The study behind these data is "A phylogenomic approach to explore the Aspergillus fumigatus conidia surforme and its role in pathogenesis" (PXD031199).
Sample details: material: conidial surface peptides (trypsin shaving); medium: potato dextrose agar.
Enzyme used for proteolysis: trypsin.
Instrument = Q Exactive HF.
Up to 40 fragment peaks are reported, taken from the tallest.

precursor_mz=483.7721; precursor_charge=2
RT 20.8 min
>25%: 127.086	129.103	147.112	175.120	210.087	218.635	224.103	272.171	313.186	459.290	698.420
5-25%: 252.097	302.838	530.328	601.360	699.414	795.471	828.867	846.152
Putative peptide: NGPPAAPSKK
Assignment confidence: very strong
Theoretical neutral mass: 965.5294 Da
Precursor mass error: +0.2 ppm
Matched intensity: 59%
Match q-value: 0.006
Measured neutral mass: 965.530 Da
Interpreted peaks:
- 129.10: y1-H2O+
- 147.11: y1+
- 252.10: b3-NH3+
- 313.19: int. PSK
- 459.29: y4+
- 530.33: y5+
- 601.36: y6+
- 698.42: y7+
- 795.47: y8+